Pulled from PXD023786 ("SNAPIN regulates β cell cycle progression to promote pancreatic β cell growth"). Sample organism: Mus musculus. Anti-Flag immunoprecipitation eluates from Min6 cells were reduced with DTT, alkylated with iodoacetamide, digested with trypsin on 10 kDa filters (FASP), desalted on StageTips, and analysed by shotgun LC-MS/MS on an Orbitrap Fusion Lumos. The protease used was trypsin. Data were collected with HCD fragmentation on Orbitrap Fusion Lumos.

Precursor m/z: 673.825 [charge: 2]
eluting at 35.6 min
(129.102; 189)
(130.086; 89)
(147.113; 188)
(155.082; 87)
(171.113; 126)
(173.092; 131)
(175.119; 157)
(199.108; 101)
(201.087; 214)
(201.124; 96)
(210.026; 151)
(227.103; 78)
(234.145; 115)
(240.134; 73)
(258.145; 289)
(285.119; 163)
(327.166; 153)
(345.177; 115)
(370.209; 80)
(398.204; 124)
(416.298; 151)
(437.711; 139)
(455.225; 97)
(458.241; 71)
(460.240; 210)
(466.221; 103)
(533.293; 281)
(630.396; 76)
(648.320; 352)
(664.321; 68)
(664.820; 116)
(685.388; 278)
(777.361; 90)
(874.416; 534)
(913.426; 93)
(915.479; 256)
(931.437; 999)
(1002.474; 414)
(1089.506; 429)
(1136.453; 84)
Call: SGLSAGPEN[+0.9840]GELSK
Confidence: 99%
Not ruled out: none
Mods: deamidation on N9
Molecular formula: C55H91N15O24
Calculated mass: 1345.6361 Da
Explained intensity: 72%
Bond coverage: 9 of 13
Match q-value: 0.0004
Observed mass: 1345.635 Da
Marked peaks:
- y1-H2O, 129.102
- y1-NH3, 130.086
- y1, 147.113
- int GP, 155.082
- int GL, 171.113
- int PE-CO, 199.108
- int LS, 201.124
- int PE, 227.103
- y2, 234.145
- b3-H2O, 240.134
- b3, 258.145
- b4-H2O, 327.166
- b4, 345.177
- b5-H2O, 398.204
- y8 2+, 437.711
- b6-H2O, 455.225
- y9 2+, 466.221
- y5, 533.293
- y6, 648.320
- parent-H2O 2+, 664.820
- y7, 777.361
- y8, 874.416
- y9-H2O, 913.426
- y9, 931.437
- y10, 1002.474
- y11, 1089.506